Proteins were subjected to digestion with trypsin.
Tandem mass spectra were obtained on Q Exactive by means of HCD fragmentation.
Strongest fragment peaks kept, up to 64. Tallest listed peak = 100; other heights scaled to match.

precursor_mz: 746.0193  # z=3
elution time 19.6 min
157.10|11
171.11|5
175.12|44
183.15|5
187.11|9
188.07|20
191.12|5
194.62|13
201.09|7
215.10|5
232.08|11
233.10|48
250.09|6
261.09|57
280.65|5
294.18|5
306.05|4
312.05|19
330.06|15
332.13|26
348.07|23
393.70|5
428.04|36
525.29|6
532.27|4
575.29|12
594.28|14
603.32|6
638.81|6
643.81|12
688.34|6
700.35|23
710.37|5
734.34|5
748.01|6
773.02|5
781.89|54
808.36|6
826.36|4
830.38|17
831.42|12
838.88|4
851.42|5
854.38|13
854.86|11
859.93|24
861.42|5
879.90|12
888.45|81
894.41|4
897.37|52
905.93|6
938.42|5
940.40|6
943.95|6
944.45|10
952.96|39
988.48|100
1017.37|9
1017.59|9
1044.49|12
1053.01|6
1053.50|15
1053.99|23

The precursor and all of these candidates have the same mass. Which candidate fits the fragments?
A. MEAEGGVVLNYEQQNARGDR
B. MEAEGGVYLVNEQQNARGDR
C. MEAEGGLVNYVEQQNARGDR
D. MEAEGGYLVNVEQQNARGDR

B fits best. Matched b and y ions stand at 12 for A, 15 for B, 11 for C and 12 for D.

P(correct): 99%
Fragment ions:
m/z 175.12: y1+
m/z 688.34: y6+
m/z 944.45: y8+
m/z 594.28: y10++
m/z 643.81: y11++
m/z 700.35: y12++
m/z 781.89: y13++
m/z 831.42: y14++
m/z 859.93: y15++
m/z 888.45: y16++
m/z 952.96: y17++
m/z 988.48: y18++
m/z 1053.01: y19++
m/z 261.09: b2+
m/z 332.13: b3+
m/z 851.42: y15-NH3++
m/z 943.95: y17-H2O++
m/z 1044.49: y19-NH3++
m/z 233.10: a2+
m/z 157.10: internal GV
m/z 201.09: internal EA